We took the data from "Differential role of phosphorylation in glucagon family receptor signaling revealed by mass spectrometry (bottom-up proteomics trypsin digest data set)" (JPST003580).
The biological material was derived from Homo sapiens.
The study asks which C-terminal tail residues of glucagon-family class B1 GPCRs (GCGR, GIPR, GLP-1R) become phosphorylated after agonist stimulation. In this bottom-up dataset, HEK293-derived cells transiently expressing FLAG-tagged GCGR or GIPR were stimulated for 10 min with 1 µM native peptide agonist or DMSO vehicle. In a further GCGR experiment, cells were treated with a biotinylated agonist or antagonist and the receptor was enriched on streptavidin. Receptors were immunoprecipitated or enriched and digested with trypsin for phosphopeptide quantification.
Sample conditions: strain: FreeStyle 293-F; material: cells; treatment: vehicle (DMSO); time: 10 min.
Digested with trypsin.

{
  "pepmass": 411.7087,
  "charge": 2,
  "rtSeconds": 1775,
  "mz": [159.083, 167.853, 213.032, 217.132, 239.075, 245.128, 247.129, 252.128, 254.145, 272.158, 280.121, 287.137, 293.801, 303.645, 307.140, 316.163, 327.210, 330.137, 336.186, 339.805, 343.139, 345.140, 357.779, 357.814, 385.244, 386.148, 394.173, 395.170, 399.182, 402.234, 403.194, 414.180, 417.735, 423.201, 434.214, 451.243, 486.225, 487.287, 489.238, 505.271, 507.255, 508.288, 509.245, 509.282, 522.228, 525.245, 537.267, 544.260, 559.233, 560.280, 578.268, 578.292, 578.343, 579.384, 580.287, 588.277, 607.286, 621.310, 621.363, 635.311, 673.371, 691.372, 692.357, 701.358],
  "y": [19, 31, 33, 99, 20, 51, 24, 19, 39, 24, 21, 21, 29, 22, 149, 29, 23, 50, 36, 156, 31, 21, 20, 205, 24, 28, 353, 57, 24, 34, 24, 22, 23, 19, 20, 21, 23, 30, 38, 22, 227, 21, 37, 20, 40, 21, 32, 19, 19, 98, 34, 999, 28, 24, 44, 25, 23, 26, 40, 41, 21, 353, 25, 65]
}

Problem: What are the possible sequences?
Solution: MLALSC(cam)K
Chance of being right: 0.99
Could also be: none found

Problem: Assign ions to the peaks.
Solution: 578.292 = y5, 691.372 = y6, 394.173 = y3, 507.255 = y4, 307.140 = y2, 217.132 = a2, 560.280 = y5-H2O, 245.128 = b2, 254.145 = internal ALS-H2O, 489.238 = y4-H2O, 316.163 = b3, 272.158 = internal ALS, 385.244 = internal LALS, 403.194 = p-NH3^2, 673.371 = y6-H2O

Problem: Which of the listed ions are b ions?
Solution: b2 and b3.

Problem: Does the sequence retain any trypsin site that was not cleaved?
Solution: No site was missed.

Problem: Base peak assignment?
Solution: The peak at m/z 578.292 is assigned to y5, which represents the last 5 residues (ALSCK), charge 1+.

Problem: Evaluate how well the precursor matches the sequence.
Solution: That is an error of -13.5 ppm, since the calculated m/z is 411.7142.